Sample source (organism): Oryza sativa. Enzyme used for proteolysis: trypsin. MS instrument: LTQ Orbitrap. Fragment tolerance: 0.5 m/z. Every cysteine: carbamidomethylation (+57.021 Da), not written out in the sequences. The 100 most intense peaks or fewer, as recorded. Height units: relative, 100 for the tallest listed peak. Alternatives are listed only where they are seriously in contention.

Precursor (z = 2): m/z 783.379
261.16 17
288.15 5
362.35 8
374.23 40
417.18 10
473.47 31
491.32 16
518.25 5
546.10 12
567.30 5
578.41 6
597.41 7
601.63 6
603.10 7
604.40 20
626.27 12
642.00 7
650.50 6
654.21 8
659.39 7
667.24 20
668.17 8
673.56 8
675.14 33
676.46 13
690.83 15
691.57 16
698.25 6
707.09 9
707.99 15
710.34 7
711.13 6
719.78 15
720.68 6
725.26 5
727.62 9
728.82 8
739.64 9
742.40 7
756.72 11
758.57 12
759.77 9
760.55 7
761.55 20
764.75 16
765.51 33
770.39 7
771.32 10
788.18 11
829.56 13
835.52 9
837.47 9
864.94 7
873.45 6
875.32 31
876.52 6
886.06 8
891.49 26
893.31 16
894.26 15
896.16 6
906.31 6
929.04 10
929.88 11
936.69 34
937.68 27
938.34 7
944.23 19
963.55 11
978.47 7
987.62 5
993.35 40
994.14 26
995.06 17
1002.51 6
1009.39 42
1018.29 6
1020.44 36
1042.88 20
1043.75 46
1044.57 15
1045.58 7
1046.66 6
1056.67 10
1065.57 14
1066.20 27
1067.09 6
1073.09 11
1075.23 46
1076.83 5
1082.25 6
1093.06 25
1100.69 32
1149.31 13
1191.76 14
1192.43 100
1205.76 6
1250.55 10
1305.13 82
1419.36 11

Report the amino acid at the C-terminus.
Lysine (K).

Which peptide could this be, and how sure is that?
(-17.03)-QFSAEEISSMVLNK (confidence 99%)

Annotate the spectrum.
261.16 = y2, 374.23 = y3, 473.47 = y4, 604.40 = y5, 891.49 = y8, 1020.44 = y9, 1149.31 = y10, 654.21 = y12^2, 417.18 = b4, 546.10 = b5, 675.14 = b6, 788.18 = b7, 875.32 = b8, 1192.43 = b11, 873.45 = y8-18, 1002.51 = y9-18, 770.39 = b7-18, 771.32 = b7-17, 944.23 = b9-18, 518.25 = a5

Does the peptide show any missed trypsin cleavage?
None were missed.

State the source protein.
Os03g0276500 protein (Os03g0276500, A3AGK4), residues 117 to 130.